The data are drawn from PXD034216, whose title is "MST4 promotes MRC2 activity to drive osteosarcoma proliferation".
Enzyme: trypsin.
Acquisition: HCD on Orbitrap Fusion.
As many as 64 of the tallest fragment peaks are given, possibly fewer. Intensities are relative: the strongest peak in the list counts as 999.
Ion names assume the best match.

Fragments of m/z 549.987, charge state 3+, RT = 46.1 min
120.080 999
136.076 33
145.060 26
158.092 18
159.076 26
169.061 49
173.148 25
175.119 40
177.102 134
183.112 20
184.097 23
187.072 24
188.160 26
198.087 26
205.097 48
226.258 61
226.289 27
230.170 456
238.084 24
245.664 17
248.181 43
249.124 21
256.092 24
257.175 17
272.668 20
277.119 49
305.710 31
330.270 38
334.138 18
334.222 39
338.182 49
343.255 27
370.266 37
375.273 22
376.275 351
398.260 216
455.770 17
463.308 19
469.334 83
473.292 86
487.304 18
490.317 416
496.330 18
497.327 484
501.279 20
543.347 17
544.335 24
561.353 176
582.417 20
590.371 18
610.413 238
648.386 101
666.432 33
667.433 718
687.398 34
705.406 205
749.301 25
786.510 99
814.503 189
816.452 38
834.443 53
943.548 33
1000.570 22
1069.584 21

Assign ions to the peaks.
376.275: y1 +K(tmt)
490.317: y2 +N
245.664: y2 2+
561.353: y3 +A
648.386: y4 +S
705.406: y5 +G
834.443: y6 +E
398.260: b2 +(tmt)-PA
497.327: b3 +V
610.413: b4 +L
667.433: b5 +G
814.503: b6 +F
943.548: b7 +E
1000.570: b8 +G
473.292: y2-NH3
543.347: y3-H2O
544.335: y3-NH3
272.668: y3-NH3 2+
687.398: y5-H2O
1069.584: b9-H2O
370.266: a2
469.334: a3
582.417: a4
786.510: a6
145.060: int GS
159.076: int SA
169.061: int EG-H2O
177.102: int GF-CO
187.072: int EG
205.097: int GF
249.124: int FE-CO
277.119: int FE
334.138: int GFE
120.080: F immonium
230.170: tag ion

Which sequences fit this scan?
{"(tmt)-PAVLGFEGSANK(tmt)": 0.99}

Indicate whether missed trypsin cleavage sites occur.
Zero.